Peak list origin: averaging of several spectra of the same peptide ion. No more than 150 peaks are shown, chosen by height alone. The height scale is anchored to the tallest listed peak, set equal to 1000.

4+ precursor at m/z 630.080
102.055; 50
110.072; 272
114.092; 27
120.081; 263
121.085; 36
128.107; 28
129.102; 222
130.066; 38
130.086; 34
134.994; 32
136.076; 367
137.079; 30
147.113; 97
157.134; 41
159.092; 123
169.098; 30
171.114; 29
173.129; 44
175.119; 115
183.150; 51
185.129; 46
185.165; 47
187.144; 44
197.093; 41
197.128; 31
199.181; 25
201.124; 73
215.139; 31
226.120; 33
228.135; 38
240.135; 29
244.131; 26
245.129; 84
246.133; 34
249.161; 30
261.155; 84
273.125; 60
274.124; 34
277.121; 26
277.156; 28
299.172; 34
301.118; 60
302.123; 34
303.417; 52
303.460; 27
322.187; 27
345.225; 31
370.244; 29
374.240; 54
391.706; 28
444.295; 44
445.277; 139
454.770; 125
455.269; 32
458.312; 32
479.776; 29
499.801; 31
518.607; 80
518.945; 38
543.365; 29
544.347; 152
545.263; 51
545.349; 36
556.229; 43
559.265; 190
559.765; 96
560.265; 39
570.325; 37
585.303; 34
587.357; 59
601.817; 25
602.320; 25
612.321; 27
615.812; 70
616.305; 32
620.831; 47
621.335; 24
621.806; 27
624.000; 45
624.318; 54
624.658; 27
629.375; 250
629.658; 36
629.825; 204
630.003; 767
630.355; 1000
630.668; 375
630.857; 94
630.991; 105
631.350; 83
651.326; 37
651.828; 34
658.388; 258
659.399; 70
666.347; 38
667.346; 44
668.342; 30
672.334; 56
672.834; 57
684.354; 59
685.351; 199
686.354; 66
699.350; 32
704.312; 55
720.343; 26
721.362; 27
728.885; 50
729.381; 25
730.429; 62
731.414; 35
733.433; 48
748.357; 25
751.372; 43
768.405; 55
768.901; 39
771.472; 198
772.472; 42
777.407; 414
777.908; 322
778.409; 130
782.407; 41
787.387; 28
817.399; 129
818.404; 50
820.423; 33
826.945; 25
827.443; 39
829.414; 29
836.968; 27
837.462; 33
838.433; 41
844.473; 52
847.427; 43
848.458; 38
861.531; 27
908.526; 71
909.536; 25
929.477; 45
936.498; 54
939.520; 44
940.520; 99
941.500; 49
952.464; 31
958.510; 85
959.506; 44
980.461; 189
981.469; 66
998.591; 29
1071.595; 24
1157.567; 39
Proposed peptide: VTLDTATYVPIDDDHKW(+3.99)VVLGR (strong, 90%)
PTMs: oxidation to kynurenine on W17; Monoisotopic mass: 2516.2911 Da
Assignments: 110.07 [immonium H]; 136.08 [immonium Y]; 137.08 [immonium Y isotope]; 159.09 [immonium W]; 173.13 [a(2)]; 175.12 [y(1)]; 201.12 [b(2)]; 345.23 [y(3)]; 444.30 [y(4)]; 499.80 [y(8)^2+]; 518.61 [y(13)^3+]; 518.95 [y(13)^3+ isotope]; 543.37 [y(5)]; 556.23 [internal PIDDD]; 672.33 [y(11)^2+]; 672.83 [y(11)^2+ isotope]; 684.35 [b(7)-H2O]; 728.89 [y(12)^2+]; 729.38 [y(12)^2+ isotope]; 733.43 [y(6)]; 768.41 [y(13)-H2O^2+]; 768.90 [y(13)-H2O^2+ isotope]; 777.41 [y(13)^2+]; 777.91 [y(13)^2+ isotope]; 778.41 [y(13)^2+ 2nd isotope]; 826.95 [y(14)^2+]; 827.44 [y(14)^2+ isotope]; 847.43 [b(8)-H2O]; 861.53 [y(7)]; 998.59 [y(8)]

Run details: Species of origin: Escherichia coli. The method of fragmentation was HCD.